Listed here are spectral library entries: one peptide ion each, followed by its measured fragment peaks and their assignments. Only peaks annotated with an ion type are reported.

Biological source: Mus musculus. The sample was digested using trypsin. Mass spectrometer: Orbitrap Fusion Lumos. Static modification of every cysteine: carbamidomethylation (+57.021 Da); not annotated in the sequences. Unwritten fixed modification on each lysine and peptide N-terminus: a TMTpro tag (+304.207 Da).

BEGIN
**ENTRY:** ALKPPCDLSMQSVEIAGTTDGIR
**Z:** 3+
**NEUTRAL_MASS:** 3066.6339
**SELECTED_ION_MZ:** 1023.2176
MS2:
(158.09 10.29) <y1-NH3>
(175.12 48.58) <y1>
(305.21 66.97) <cleaved tag>
(345.22 100.00) <y3>
(348.26 21.16) <a1>
(373.12 21.74) <int(PCD)>
(376.25 50.56) <b1>
(461.32 16.96) <b3^2>
(470.17 28.74) <int(PPCD)>
(489.33 27.84) <b2>
(695.90 12.18) <b7^2>
(719.37 16.95) <y7>
(790.40 21.38) <y8>
(903.49 12.95) <y9>
(921.64 17.93) <b3>
(1131.60 15.03) <y11>
(1218.63 16.32) <y12>
(1564.76 15.57) <y15>
END
Reliability: firm, 99%

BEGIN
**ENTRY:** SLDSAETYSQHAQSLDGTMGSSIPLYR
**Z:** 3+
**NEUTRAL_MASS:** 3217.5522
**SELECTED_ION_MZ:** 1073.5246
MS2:
(110.07 45.46) <H immonium>
(136.08 25.93) <Y immonium>
(158.09 4.74) <y1-NH3>
(175.12 26.05) <y1>
(181.11 5.35) <int(HA-CO)>
(183.15 6.92) <int(IP-CO)>
(209.10 12.51) <int(HA)>
(211.14 10.05) <int(IP)>
(305.21 6.01) <cleaved tag>
(321.16 12.48) <y2-NH3>
(337.16 5.59) <int(QHA)>
(338.18 5.66) <y2>
(374.21 7.72) <int(PLY)>
(392.25 11.50) <b1>
(424.19 4.47) <int(SQHA)>
(505.33 5.62) <b2>
(531.29 29.03) <y4-NH3>
(548.32 50.10) <y4>
(620.36 38.38) <b3>
(661.40 7.04) <y5>
(689.38 6.78) <b4-H2O>
(707.39 20.53) <b4>
(748.43 5.71) <y6>
(750.43 5.89) <a5>
(760.41 11.16) <b5-H2O>
(778.43 29.35) <b5>
(835.47 5.25) <y7>
(892.49 20.43) <y8>
(907.47 49.51) <b6>
(990.50 32.96) <b7-H2O>
(1008.51 25.98) <b7>
(1023.53 13.17) <y9>
(1124.57 6.63) <y10>
(1153.57 8.12) <b8-H2O>
(1163.58 5.75) <y11-H2O>
(1171.58 10.97) <b8>
(1181.60 100.00) <y11>
(1240.60 11.32) <b9-H2O>
(1258.61 18.95) <b9>
(1296.62 29.93) <y12>
(1368.65 13.38) <b10-H2O>
(1386.67 17.11) <b10>
(1409.70 14.22) <y13>
(1496.74 34.81) <y14>
(1523.73 14.16) <b11>
(1594.76 10.50) <b12>
(1606.77 19.47) <y15-H2O>
(1624.79 18.44) <y15>
(1695.83 28.17) <y16>
(1832.89 6.09) <y17>
END
Reliability: firm, 99%

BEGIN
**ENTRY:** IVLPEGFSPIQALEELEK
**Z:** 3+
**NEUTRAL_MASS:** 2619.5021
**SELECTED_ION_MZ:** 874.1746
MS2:
(120.08 44.60) <F immonium>
(157.10 5.14) <int(SP-CO)>
(172.11 4.40) <int(QA-CO)>
(183.15 24.91) <int(LP-CO)>
(185.09 6.52) <int(SP)>
(200.10 4.86) <int(QA)>
(211.14 15.37) <int(LP)>
(215.14 6.20) <int(LE-CO)>
(227.10 7.67) <int(PE)>
(242.15 5.82) <int(IQ)>
(243.13 7.61) <int(LE)>
(284.12 9.00) <int(PEG)>
(298.18 4.90) <int(SPI)>
(305.21 24.48) <cleaved tag>
(313.19 4.19) <int(IQA)>
(339.20 17.00) <int(PIQ)>
(390.30 8.22) <a1>
(410.24 7.87) <int(PIQA)>
(418.30 35.89) <b1>
(426.23 4.10) <int(SPIQ)>
(451.32 81.84) <y1>
(517.37 46.09) <b2>
(518.22 4.78) <int(PEGFS)>
(562.35 7.80) <y2-H2O>
(580.36 39.82) <y2>
(630.45 100.00) <b3>
(693.45 13.77) <y3>
(822.49 11.02) <y4>
(856.54 15.66) <b5>
(913.57 18.46) <b6>
(951.53 16.66) <y5>
(1060.63 14.84) <b7>
(1064.61 5.58) <y6>
(1129.66 16.59) <b8-H2O>
(1147.66 34.84) <b8>
END
Reliability: firm, 99%

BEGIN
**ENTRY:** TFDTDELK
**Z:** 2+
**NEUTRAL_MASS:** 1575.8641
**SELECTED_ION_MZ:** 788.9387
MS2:
(120.08 14.52) <F immonium>
(305.21 85.37) <cleaved tag>
(364.15 6.13) <int(FDT)>
(378.27 11.57) <a1>
(406.26 54.25) <b1>
(451.32 100.00) <y1>
(553.33 9.09) <b2>
(564.40 17.52) <y2>
(668.36 60.02) <b3>
(693.45 21.95) <y3>
(769.41 8.70) <b4>
(808.47 9.92) <y4>
(884.43 54.91) <b5>
(909.52 16.95) <y5>
(985.48 8.31) <a6>
(1013.47 32.24) <b6>
(1126.56 17.83) <b7>
END
Reliability: firm, 99%